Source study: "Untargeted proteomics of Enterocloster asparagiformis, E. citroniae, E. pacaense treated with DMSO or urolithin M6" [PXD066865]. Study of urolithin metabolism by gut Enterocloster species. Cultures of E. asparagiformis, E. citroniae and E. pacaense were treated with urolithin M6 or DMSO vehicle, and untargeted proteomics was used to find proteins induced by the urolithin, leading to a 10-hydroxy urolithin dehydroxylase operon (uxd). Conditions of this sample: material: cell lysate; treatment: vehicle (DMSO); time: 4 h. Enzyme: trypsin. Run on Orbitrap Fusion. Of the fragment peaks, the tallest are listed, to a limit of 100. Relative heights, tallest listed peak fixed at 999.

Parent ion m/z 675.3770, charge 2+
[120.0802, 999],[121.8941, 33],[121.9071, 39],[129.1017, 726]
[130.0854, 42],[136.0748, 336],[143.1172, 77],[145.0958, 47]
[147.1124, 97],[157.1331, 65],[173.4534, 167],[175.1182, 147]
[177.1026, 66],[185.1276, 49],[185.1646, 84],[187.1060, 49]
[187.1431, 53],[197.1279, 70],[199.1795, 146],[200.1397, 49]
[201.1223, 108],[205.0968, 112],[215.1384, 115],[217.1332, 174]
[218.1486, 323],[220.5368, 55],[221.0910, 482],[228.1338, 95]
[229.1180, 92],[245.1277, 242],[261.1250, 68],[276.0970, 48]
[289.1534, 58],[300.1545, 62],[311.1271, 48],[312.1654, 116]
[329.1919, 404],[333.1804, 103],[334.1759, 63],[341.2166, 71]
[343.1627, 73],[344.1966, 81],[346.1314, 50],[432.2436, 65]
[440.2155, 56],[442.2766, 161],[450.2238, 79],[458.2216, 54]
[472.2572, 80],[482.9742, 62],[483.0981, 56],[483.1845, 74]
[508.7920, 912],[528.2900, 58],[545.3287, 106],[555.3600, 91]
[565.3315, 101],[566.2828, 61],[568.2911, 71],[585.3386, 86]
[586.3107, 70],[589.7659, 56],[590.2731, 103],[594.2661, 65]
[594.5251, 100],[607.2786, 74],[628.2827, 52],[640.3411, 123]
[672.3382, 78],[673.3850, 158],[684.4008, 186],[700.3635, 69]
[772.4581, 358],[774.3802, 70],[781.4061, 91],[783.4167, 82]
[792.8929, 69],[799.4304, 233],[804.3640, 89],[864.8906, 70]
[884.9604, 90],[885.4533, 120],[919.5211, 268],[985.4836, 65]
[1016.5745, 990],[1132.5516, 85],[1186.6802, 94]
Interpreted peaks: 147.1124 [y1 +K] | 218.1486 [y2 +A] | 333.1804 [y3 +D] | 432.2436 [y4 +V] | 545.3287 [y5 +L] | 673.3850 [y6 +Q] | 772.4581 [y7 +V] | 919.5211 [y8 +F] | 1016.5745 [y9 +P] | 508.7920 [y9 2+] | 565.3315 [y10 2+ +L] | 1186.6802 [y11 +G] | 221.0910 [b2 +YG] | 334.1759 [b3 +L] | 129.1017 [y1-H2O] | 130.0854 [y1-NH3] | 200.1397 [y2-H2O] | 201.1223 [y2-NH3] | 217.1332 [int(PF-CO)] | 228.1338 [int(VQ)] | 245.1277 [int(PF)] | 341.2166 [int(VQL)] | 344.1966 [int(PFV)] | 472.2572 [int(PFVQ)] | 585.3386 [int(PFVQL)] | 120.0802 [immonium F] | 136.0748 [immonium Y]
First choice: YGLPFVQLVDAK - 99%
Chemical formula: C65H100N14O17; Precursor mass error: +0.3 ppm; Explained intensity: 58%; Bond coverage: 11 of 11; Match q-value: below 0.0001; Order not fixed by the main ion series: none